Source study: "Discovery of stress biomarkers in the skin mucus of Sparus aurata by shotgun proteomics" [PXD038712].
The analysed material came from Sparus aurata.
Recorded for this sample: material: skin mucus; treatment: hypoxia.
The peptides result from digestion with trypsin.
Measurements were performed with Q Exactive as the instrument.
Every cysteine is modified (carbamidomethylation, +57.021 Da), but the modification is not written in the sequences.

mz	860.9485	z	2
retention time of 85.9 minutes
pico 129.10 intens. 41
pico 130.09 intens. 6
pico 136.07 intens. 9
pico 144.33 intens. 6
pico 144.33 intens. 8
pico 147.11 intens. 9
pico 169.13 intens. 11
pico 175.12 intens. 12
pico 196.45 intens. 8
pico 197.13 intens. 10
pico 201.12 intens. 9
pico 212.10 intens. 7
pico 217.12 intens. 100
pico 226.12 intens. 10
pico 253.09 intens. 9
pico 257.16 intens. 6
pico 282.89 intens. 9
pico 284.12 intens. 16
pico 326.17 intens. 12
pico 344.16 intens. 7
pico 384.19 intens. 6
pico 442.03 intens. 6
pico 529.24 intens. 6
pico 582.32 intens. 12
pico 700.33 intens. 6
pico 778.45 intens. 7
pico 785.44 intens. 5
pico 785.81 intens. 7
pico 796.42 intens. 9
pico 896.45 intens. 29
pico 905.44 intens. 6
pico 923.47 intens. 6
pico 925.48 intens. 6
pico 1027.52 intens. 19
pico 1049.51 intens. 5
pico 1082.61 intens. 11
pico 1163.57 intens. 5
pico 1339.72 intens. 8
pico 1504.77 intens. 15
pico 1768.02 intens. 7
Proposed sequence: GAKPEVPVM[Oxidation]PQGTPVPT, probability 75%
Measured neutral mass: 1719.882 Da
What each peak is: y2 at 217.12; y8 at 796.42; b3 at 257.16; b6 at 582.32; b8 at 778.45; b9 at 925.48; b15 at 1504.77; int. PEV at 326.17; int. PVM[Oxidation] at 344.16; int. PQGT at 384.19